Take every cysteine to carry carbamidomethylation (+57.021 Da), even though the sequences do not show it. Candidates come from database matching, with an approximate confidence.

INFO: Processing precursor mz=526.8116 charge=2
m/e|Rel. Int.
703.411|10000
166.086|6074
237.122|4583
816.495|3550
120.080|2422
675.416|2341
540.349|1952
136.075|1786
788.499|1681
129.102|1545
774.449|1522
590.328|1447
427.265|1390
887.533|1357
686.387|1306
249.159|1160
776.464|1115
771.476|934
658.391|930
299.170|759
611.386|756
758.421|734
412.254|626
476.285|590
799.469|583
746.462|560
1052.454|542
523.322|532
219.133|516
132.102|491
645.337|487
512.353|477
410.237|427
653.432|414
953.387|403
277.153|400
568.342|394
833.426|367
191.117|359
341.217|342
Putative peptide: YLKANLIAF (confident, 99%)
PTMs: none | Formula: C52H81N11O12 | Mass error: +1.9 ppm | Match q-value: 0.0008 | Source protein: E3 SUMO-protein ligase KIAA1586 (KIAA1586, Q9HCI6) | Position in protein: 379-387 | Measured neutral mass: 1051.609 Da | Order not shown by the fragments: Y1-L2, K3-A4
Peak assignments:
| m/z | ion |
|---|---|
| 120.080 | immonium F |
| 136.075 | immonium Y |
| 166.086 | y1 |
| 237.122 | y2 |
| 249.159 | a2 |
| 277.153 | b2 |
| 299.170 | ANL internal |
| 341.217 | NLI internal |
| 412.254 | ANLI internal |
| 427.265 | LKAN internal |
| 476.285 | b4 |
| 590.328 | b5 |
| 675.416 | a6 |
| 686.387 | b6-NH3 |
| 703.411 | b6 |
| 776.464 | y7 |
| 788.499 | a7 |
| 799.469 | b7-NH3 |
| 816.495 | b7 |
| 887.533 | b8 |

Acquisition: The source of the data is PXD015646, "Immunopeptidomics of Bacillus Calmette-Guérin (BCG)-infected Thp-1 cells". The sample: organism: Homo sapiens infected with Mycobacterium bovis BCG; strain: THP-1; material: macrophage-like cells (PMA-differentiated); treatment: infection with BCG-GFP; extract: HLA class I-bound peptides (W6/32 immunoprecipitation); fraction: pooled odd HPLC fractions. Protease: none. For these measurements the instrument was Orbitrap Fusion Lumos.